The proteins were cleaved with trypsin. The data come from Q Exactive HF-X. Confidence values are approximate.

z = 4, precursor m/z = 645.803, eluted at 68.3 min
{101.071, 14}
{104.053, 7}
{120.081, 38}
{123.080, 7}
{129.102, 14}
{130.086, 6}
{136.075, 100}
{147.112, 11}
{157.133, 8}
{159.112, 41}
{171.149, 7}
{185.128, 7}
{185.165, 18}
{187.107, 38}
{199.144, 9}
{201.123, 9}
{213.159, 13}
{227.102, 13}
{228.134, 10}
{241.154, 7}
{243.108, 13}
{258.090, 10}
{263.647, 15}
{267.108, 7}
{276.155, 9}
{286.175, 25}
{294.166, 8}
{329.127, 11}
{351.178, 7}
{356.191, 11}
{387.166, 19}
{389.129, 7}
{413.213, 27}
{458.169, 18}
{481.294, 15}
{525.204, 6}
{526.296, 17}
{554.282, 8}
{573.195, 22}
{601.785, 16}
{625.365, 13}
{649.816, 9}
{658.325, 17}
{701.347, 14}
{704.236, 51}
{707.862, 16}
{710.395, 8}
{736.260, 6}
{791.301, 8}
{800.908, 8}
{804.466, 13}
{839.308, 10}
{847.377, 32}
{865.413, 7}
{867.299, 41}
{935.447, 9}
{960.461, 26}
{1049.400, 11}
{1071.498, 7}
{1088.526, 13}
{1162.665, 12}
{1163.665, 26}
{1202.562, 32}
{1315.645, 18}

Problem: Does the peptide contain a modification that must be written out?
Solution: Yes. To be listed: carbamidomethylation on C3 and cysteinylation on C16.

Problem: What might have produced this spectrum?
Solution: MPC[Carbamidomethyl]AEDYLSVVLNQLC[Cysteinyl]VLHEK, 90%

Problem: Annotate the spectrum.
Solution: 136.075 (immonium Y), 704.236 (b6), 159.112 (int(SV-28)), 867.299 (b7), 187.107 (int(SV)), 1202.562 (y9), 847.377 (y6), 413.213 (y3), 960.461 (y7), 286.175 (int(SVV)), 573.195 (int(PC[Carbamidomethyl]AED)), 1315.645 (y10), 458.169 (int(PC[Carbamidomethyl]AE)), 185.165 (int(VL-28)), 658.325 (y10^2+), 526.296 (y4), 707.862 (y11^2+), 601.785 (y9^2+), 101.071 (immonium Q), 129.102 (y1-18), 243.108 (int(NQ)), 625.365 (y5), 1088.526 (y8), 213.159 (int(VL)), 1049.400 (b9-18), 329.127 (int(PC[Carbamidomethyl]A)), 147.112 (y1), 356.191 (int(LNQ)), 839.308 (a7), 258.090 (int(PC[Carbamidomethyl])), 228.134 (int(LN)), 649.816 (y10-17^2+), 199.144 (int(VV)), 276.155 (y2), 201.123 (int(LS)), 800.908 (y13^2+), 267.108 (int(HE)), 171.149 (int(VV-28)), 389.129 (b3), 1071.498 (y8-17), 104.053 (immonium M), 736.260 (int(PC[Carbamidomethyl]AEDY)), 130.086 (y1-17)

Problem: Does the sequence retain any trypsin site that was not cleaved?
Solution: No missed sites.

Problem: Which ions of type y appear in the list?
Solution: y1, y2, y3, y4, y5, y6, y7, y8, y9, y10, y11 and y13.

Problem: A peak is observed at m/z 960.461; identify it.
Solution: It is y7 at m/z 960.461: the last 7 residues (LCVLHEK), charge 1+.